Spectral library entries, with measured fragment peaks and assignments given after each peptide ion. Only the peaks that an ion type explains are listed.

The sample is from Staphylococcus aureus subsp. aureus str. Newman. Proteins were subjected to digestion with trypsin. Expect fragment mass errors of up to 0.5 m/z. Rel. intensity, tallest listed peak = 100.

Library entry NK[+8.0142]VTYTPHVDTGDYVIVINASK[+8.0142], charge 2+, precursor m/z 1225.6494
[
    639.6 <16> "y6"
    698.5 <6> "b6-NH3"
    715.5 <23> "b6"
    752.7 <10> "y7"
    850.2 <6> "b15++"
    868.7 <12> "y16++"
    932.6 <7> "b8-NH3"
    949.6 <14> "b8"
    1014.8 <24> "y9"
    1030.8 <11> "b9-H2O"
    1100.6 <10> "y20++"
    1105.4 <18> "b20++"
    1163.7 <22> "b10"
    1164.7 <7> "b10 isotope"
    1168.8 <11> "y11-H2O or y21++"
    1287.8 <33> "y12"
    1288.7 <7> "y12 isotope"
    1402.9 <36> "y13"
    1436.9 <21> "b13"
    1437.8 <10> "b13 isotope"
    1600.0 <11> "b14"
    1718.0 <12> "y16-H2O"
    1719.2 <8> "y16-H2O isotope"
    1736.2 <100> "y16"
    1737.1 <73> "y16 isotope"
    1812.2 <17> "b16"
    1837.2 <21> "y17"
    1838.0 <18> "y17 isotope"
]
Est. probability: 0.99

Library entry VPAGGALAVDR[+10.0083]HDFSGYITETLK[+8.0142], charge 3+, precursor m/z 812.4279
[
    635.6 <6> "b13++"
    708.8 <3> "b14++"
    773.6 <8> "y22-H2O+++"
    779.7 <100> "y22+++"
    793.2 <7> "y13++"
    935.7 <16> "y16++"
    991.9 <9> "y17++"
    1019.6 <2> "y9"
    1027.5 <3> "y18++"
    1034.3 <4> "b20++"
    1056.4 <9> "y19++"
    1084.5 <13> "b21++ or y20++"
    1120.4 <30> "y21++"
    1166.8 <7> "y10"
    1167.9 <2> "y10 isotope"
    1168.9 <8> "y22++"
    1281.7 <1> "y11"
]
Est. probability: 0.99

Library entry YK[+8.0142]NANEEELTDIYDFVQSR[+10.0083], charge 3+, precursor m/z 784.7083
[
    272.2 <3> "y2"
    400.2 <11> "y3"
    462.9 <5> "y7++"
    499.3 <17> "y4"
    550.4 <5> "b9++"
    629.3 <6> "y5-NH3"
    646.4 <20> "y5"
    649.6 <11> "b11-H2O++"
    658.3 <22> "b11++"
    714.8 <36> "b12++"
    761.4 <46> "y6"
    853.9 <27> "b14++"
    857.4 <6> "b7"
    924.5 <100> "y7"
    925.4 <8> "y7 isotope"
    927.4 <9> "b15++"
    976.9 <20> "b16++"
    986.6 <12> "b8"
    1037.6 <23> "y8"
    1041.0 <13> "b17++"
    1084.7 <6> "b18++"
    1099.6 <11> "b9"
    1152.6 <17> "y9"
    1200.7 <5> "b10"
    1253.7 <6> "y10"
    1254.8 <3> "y10 isotope"
    1315.6 <5> "b11"
    1428.8 <4> "b12"
]
Est. probability: 0.99